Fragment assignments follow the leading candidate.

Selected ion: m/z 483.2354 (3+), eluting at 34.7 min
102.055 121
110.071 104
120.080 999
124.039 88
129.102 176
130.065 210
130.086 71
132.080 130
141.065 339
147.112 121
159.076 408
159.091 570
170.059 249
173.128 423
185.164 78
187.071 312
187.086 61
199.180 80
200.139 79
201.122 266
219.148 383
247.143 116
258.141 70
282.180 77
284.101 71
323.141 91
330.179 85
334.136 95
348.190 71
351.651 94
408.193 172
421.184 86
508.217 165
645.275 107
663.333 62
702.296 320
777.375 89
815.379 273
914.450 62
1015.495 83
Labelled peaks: y1 at 147.11; y4 at 421.18; y5 at 508.22; y6 at 645.28; y6²⁺ at 323.14; y7 at 702.30; y7²⁺ at 351.65; y8 at 815.38; y8²⁺ at 408.19; y9 at 914.45; y10 at 1015.50; b2 at 187.07; b3 at 334.14; y1-H2O at 129.10; y1-NH3 at 130.09; a2 at 159.08; VT-CO internal at 173.13; VT internal at 201.12; FV-CO internal at 219.15; FV internal at 247.14; FVT-H2O internal at 330.18; FVT internal at 348.19; immonium E at 102.06; immonium H at 110.07; immonium F at 120.08
Interpretation: GEFVTVIGHSGC(cam)GK
How sure: 0.99
Also possible: n/a
Modified residues: carbamidomethylation on C12
Chemical formula: C62H98N18O20S
Bonds covered: 10 of 13
Protein match: ABC transporter, ATP-binding protein NrtD (NITMOv2_1273, A0A0K2G9Q5)
Protein positions: 35-48
Observed mass: 1446.684 Da
Order taken from the database: G1-E2, G11-G13

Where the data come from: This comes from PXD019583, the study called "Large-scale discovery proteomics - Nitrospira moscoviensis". Biological source: Nitrospira moscoviensis. Experimental condition: run type: fraction series; strain: M-1; genome: NZ_CP011801.1; material: cells; medium: NOB mineral salts medium with nitrite; setting: membrane bioreactor, steady state; extract: soluble protein fraction, high pH reversed-phase fractionated; fraction: high pH fraction 4. Digestion: trypsin. For these measurements the instrument was Q Exactive.